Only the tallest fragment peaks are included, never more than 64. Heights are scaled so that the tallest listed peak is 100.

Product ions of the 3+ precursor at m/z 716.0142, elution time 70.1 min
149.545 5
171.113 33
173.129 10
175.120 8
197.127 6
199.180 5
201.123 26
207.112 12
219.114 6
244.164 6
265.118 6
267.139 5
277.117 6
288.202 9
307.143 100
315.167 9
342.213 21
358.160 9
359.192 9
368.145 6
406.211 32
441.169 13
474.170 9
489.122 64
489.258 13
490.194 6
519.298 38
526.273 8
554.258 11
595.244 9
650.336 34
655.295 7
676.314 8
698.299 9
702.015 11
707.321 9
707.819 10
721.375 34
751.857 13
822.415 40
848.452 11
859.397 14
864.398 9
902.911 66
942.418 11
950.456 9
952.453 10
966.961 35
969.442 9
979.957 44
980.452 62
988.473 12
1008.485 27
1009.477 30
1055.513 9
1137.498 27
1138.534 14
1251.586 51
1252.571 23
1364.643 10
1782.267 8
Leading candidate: [Carbamyl]-AVKSSEHINEGETAMLVC[Carbamidomethyl]K
Assignment confidence: fair, 80%
Could also be: AVK[Carbamyl]SSEHINEGETAMLVC[Carbamidomethyl]K (speculative, 20%)
Protein match: Basigin (BSG, P35613) | Organism: Homo sapiens | Neutral mass: 2145.021 Da
Interpreted peaks (first sequence):
m/z 307.143: y2+
m/z 406.211: y3+
m/z 519.298: y4+
m/z 650.336: y5+
m/z 721.375: y6+
m/z 822.415: y7+
m/z 1008.485: y9+
m/z 1364.643: y12+
m/z 859.397: y15++
m/z 902.911: y16++
m/z 966.961: y17++
m/z 342.213: b3+
m/z 1138.534: b10+
m/z 441.169: int(SSEH)

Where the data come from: Species of origin: Homo sapiens. Sample details: strain: LoVo. Digest: trypsin. The spectra were recorded with HCD fragmentation.